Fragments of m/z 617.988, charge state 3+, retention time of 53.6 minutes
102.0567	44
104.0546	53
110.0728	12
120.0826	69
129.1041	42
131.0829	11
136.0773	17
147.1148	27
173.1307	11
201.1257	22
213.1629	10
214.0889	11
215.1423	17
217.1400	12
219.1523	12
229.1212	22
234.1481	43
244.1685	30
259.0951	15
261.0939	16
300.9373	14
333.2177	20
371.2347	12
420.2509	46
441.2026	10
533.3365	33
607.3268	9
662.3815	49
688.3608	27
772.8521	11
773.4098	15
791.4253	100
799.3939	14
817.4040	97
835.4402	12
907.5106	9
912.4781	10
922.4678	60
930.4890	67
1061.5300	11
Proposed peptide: KELSTEELMEELSVSK
Match probability: 0.99
Next best: none close
Modified residues: none
Formula: C78H134N18O31S
Calculated mass: 1850.9183 Da
Explained intensity: 74%
Assignments: 102.0567 [E immonium], 104.0546 [M immonium], 129.1041 [y_1-H2O], 147.1148 [y_1], 173.1307 [int. LS-CO], 201.1257 [int. LS], 234.1481 [y_2], 259.0951 [int. EE], 261.0939 [int. ME], 333.2177 [y_3], 371.2347 [b_3], 420.2509 [y_4], 533.3365 [y_5], 662.3815 [y_6], 688.3608 [b_6], 773.4098 [y_7-H2O], 791.4253 [y_7], 799.3939 [b_7-H2O], 817.4040 [b_7], 912.4781 [b_8-H2O], 922.4678 [y_8], 930.4890 [b_8], 1061.5300 [b_9]

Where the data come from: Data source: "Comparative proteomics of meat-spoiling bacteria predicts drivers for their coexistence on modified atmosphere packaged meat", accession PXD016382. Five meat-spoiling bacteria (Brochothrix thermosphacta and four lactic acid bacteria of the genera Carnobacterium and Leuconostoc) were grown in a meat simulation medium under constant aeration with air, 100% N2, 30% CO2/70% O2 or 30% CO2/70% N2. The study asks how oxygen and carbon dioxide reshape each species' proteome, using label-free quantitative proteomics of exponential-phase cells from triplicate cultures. Sample details: material: bacterial cells; medium: meat simulation medium; time: exponential growth phase. Protease for the digest: trypsin. Which instrument and fragmentation? Q Exactive HF-X and HCD.